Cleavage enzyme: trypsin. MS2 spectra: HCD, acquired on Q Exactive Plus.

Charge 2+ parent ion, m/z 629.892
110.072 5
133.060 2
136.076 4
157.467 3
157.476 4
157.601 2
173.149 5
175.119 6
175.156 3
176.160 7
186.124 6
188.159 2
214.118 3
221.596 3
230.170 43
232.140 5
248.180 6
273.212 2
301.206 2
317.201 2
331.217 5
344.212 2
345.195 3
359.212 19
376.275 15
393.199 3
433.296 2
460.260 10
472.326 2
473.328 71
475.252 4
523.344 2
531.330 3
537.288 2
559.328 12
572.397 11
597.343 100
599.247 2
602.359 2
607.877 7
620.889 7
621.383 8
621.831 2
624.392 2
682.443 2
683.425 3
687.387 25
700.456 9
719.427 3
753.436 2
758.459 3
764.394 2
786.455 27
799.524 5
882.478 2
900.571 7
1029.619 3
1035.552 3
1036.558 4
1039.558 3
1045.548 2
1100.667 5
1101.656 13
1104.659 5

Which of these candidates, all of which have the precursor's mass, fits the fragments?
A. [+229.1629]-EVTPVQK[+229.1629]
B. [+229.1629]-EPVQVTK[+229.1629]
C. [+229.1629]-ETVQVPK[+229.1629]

Answer: C
The counts of b and y ions that match are 5 for A, 3 for B and 11 for C.

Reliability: confident, 99%
Fragment annotation: y1 (376.28); y2 (473.33); y3 (572.40); y4 (700.46); y5 (799.52); y6 (900.57); b1 (359.21); b2 (460.26); b3 (559.33); b4 (687.39); b5 (786.46); y4-H2O (682.44); y4-NH3 (683.43); a1 (331.22); a3 (531.33); a5 (758.46); prec-H2O^2 (620.89); prec-NH3^2 (621.38); intact tag (230.17)